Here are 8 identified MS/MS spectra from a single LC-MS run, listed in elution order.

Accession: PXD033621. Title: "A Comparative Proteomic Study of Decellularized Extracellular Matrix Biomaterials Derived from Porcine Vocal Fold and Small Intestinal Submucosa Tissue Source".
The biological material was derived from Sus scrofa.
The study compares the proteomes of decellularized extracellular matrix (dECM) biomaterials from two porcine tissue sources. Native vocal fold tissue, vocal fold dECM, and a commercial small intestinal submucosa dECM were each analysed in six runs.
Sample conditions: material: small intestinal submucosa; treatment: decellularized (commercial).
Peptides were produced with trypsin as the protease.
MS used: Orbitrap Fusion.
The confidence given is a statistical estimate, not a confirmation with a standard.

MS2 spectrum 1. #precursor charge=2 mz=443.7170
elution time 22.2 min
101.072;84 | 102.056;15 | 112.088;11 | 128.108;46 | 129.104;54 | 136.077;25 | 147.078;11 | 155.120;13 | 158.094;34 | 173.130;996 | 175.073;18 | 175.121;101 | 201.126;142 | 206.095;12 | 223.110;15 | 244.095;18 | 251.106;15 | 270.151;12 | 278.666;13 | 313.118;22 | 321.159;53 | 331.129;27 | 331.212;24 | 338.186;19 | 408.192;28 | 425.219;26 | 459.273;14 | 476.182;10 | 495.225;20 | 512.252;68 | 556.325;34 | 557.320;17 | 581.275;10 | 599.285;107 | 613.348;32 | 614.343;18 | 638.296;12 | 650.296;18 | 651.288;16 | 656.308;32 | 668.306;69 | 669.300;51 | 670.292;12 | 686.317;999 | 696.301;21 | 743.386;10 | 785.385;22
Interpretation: TVSSSSYR
Confidence: 99%
Elemental formula: C36H59N11O15; Precursor error: +0.3 ppm; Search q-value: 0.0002
Peak labels: 686.32 [y6], 173.13 [a2], 201.13 [b2], 599.29 [y5], 175.12 [y1], 668.31 [y6-H2O], 512.25 [y4], 321.16 [y2-NH3], 158.09 [y1-NH3], 408.19 [y3-NH3], 425.22 [y3], 136.08 [imm. Y], 785.39 [y7], 495.23 [y4-NH3], 338.19 [y2], 175.07 [internal-SS], 223.11 [internal-SY-CO], 251.11 [internal-SY], 270.15 [b3-H2O], 147.08 [internal-SS-CO], 112.09 [imm. R-NH3], 581.28 [y5-H2O]
Probable second peptide in the scan: GSEGPQGVR (2+), giving 331.13 [b4], 331.21 [y3], 459.27 [y4], 556.33 [y5], 613.35 [y6]

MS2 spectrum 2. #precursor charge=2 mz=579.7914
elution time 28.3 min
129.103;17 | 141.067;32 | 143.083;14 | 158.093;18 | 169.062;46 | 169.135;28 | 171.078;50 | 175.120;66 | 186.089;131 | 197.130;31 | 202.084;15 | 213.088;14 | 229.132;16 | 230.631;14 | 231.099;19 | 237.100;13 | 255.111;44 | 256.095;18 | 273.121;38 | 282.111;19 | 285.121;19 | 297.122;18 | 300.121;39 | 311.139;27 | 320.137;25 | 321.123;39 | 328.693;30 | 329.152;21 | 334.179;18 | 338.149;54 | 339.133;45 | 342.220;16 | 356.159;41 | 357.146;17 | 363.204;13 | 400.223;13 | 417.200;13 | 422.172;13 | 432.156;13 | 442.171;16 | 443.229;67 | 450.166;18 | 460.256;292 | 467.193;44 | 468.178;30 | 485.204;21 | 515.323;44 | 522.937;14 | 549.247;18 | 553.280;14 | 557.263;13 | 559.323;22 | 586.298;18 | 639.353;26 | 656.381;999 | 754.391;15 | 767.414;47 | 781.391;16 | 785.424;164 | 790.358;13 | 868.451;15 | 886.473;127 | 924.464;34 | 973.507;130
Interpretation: ANSTEPVPSTR
Confidence: 99%
Elemental formula: C47H79N15O19; Precursor error: +0.5 ppm; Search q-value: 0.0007
Peak labels: 656.38 [y6], 460.26 [y4], 785.42 [y7], 186.09 [b2], 973.51 [y9], 886.47 [y8], 443.23 [y4-NH3], 175.12 [y1], 767.41 [y7-H2O], 169.06 [b2-NH3], 255.11 [b3-H2O], 356.16 [b4-H2O], 273.12 [b3], 197.13 [internal-PV], 328.69 [y6++], 169.14 [internal-PV-CO], 639.35 [y6-NH3], 559.32 [y5], 485.20 [b5-H2O], 231.10 [internal-TE], 158.09 [a2], 256.10 [b3-NH3], 357.15 [b4-NH3], 202.08 [internal-NS], 868.45 [y8-H2O], 213.09 [internal-TE-H2O], 363.20 [y3]

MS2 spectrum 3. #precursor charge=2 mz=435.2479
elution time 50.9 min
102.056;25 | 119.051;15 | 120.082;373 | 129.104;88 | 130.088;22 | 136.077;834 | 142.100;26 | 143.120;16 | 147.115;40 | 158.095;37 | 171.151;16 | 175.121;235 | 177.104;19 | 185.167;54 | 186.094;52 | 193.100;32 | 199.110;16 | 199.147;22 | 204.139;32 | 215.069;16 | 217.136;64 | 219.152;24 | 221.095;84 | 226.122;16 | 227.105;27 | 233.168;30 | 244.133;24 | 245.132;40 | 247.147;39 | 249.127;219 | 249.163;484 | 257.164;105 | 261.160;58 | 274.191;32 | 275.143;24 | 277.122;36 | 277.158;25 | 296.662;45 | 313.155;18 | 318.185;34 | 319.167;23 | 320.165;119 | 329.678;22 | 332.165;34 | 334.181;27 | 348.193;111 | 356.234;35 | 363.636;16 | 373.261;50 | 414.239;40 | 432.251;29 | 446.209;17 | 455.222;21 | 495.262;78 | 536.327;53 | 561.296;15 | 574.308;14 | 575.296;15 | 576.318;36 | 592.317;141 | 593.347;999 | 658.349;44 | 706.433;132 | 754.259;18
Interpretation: YIGYVVR
Confidence: 99%
Elemental formula: C42H64N10O10; Precursor error: +0.6 ppm; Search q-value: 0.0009
Peak labels: 593.35 [y5], 136.08 [imm. Y], 249.16 [a2], 175.12 [y1], 706.43 [y6], 320.17 [internal-GYV], 257.16 [y2-NH3], 221.10 [internal-GY], 536.33 [y4], 373.26 [y3], 158.10 [y1-NH3], 576.32 [y5-NH3], 356.23 [y3-NH3], 193.10 [internal-GY-CO], 274.19 [y2], 334.18 [b3], 277.16 [b2], 199.15 [internal-VV], 171.15 [internal-VV-CO]

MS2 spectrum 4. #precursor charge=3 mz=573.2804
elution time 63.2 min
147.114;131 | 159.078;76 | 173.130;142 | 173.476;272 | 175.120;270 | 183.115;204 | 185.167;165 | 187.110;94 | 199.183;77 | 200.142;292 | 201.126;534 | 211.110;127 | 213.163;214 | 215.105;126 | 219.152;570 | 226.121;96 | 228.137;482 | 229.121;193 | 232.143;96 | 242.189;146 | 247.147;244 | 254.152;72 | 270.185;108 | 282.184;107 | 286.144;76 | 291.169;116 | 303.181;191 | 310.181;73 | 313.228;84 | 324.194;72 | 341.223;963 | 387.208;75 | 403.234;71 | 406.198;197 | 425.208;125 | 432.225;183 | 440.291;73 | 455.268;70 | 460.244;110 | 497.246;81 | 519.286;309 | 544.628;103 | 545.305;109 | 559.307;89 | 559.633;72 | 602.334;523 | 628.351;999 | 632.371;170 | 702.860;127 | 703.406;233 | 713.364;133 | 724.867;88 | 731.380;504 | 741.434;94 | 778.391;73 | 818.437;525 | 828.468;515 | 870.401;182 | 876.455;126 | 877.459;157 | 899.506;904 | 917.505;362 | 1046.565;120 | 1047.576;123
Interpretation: VGGEESEVTVEGLEAGR
Confidence: 90%
Elemental formula: C70H116N20O30; Precursor error: +1.6 ppm; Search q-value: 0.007
Peak labels: 602.33 [y6], 731.38 [y7], 175.12 [y1], 303.18 [y3], 432.23 [y4], 870.40 [b9-H2O], 713.36 [y7-H2O], 545.31 [y5], 232.14 [y2]
Probable second peptide in the scan: VFASLPQVER (2+), giving 247.15 [b2], 403.23 [y3], 628.35 [y5], 741.43 [y6], 828.47 [y7], 899.51 [y8]

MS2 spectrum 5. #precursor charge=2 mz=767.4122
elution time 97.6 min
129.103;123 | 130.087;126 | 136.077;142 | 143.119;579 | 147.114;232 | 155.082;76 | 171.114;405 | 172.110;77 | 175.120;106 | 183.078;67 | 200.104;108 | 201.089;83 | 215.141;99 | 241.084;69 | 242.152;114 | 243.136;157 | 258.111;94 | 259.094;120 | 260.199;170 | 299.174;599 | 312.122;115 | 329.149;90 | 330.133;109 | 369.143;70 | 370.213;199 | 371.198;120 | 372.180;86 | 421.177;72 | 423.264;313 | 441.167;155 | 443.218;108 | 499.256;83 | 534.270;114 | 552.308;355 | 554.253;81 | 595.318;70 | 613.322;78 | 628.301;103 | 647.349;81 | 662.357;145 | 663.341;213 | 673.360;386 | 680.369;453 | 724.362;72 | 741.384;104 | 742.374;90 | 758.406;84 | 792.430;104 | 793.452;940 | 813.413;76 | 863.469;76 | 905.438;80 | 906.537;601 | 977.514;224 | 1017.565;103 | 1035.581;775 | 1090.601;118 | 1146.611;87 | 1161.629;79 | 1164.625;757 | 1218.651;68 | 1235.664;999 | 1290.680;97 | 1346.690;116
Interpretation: GLQAEEILQEYLK
Confidence: 99%
Elemental formula: C69H112N16O23; Precursor error: +0.8 ppm; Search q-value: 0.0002
Peak labels: 1235.66 [y10], 793.45 [y6], 1035.58 [y8], 1164.63 [y9], 906.54 [y7], 299.17 [b3], 143.12 [a2], 680.37 [y5], 171.11 [b2], 673.36 [y11-H2O++], 552.31 [y4], 423.26 [y3], 147.11 [y1], 663.34 [y5-NH3], 370.21 [b4], 260.20 [y2], 243.14 [internal-EI], 662.36 [y5-H2O], 136.08 [imm. Y], 130.09 [y1-NH3], 129.10 [y1-H2O], 371.20 [internal-LQE], 259.09 [internal-EE], 1346.69 [y11-NH3], 312.12 [internal-AEE-H2O], 242.15 [internal-LQ], 330.13 [internal-AEE], 200.10 [internal-QA], 443.22 [internal-AEEI], 741.38 [b7], 628.30 [b6], 1017.57 [y8-H2O], 215.14 [internal-EI-CO], 258.11 [internal-QE], 329.15 [internal-QAE], 1146.61 [y9-H2O], 372.18 [internal-EEI], 758.41 [precursor-H2O++], 201.09 [internal-AE], 499.26 [b5], 172.11 [internal-QA-CO], 421.18 [internal-QEY], 724.36 [b7-NH3], 241.08 [internal-EE-H2O], 183.08 [internal-AE-H2O]

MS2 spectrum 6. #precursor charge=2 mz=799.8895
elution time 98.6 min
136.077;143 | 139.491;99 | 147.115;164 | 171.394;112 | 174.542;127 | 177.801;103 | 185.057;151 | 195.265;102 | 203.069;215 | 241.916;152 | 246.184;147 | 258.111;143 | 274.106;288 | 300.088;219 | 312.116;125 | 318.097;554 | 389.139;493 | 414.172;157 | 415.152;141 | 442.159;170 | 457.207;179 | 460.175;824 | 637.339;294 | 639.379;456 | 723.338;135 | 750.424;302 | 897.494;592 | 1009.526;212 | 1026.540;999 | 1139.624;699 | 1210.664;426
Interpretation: DSDAAIEFINNYVK
Confidence: 99%
Elemental formula: C71H107N17O25; Precursor error: +1.3 ppm; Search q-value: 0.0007; Source protein: Alpha-1-antichymotrypsin (A0A480Y8T9)
Peak labels: 1026.54 [y8], 460.18 [b5], 1139.62 [y9], 897.49 [y7], 318.10 [b3], 389.14 [b4], 1210.66 [y10], 750.42 [y6], 637.34 [y5], 274.11 [internal-SDA], 300.09 [b3-H2O], 203.07 [b2], 442.16 [b5-H2O], 147.12 [y1], 185.06 [b2-H2O], 246.18 [y2], 258.11 [internal-DAA], 136.08 [imm. Y]

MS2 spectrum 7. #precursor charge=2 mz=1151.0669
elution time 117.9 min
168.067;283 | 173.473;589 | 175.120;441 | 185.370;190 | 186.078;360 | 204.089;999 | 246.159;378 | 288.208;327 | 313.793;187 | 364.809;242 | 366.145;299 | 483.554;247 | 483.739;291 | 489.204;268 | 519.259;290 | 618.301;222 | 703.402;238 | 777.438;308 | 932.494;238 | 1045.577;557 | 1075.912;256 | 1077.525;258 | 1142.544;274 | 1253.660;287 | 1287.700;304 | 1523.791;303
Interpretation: FPEDGPELEEILTQLASADAR
Confidence: 90%
Elemental formula: C100H157N25O37; Precursor error: +0.9 ppm; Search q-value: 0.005
Peak labels: 1045.58 [y10], 175.12 [y1], 246.16 [y2], 1287.70 [y12], 519.26 [y5], 489.20 [b4], 932.49 [y9]

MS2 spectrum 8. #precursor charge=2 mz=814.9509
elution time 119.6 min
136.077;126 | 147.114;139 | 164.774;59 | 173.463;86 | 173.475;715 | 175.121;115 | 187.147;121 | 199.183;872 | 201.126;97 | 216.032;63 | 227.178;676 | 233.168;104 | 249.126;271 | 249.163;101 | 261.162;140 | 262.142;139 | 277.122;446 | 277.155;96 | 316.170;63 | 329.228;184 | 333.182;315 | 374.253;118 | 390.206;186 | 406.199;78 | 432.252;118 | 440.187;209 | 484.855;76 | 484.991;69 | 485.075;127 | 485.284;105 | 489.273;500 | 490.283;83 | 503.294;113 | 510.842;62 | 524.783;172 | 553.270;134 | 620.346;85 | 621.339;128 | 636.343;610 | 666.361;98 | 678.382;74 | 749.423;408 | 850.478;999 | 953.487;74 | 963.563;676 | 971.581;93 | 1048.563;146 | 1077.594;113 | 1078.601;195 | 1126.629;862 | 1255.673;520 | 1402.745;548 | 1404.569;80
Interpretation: LLFEYLTLFGVADK
Confidence: 99%
Elemental formula: C80H121N15O21; Precursor error: +0.7 ppm; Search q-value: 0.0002
Peak labels: 850.48 [y8], 199.18 [a2], 1126.63 [y10], 227.18 [b2], 963.56 [y9], 636.34 [y6], 1402.75 [y12], 1255.67 [y11], 489.27 [y5], 277.12 [internal-FE], 749.42 [y7], 333.18 [y3], 249.13 [internal-FE-CO], 440.19 [internal-FEY], 390.21 [internal-LFE], 261.16 [internal-LF], 262.14 [y2], 147.11 [y1], 553.27 [internal-LFEY], 136.08 [imm. Y], 432.25 [y4], 503.29 [b4], 485.28 [b4-H2O], 233.17 [internal-LF-CO], 666.36 [b5]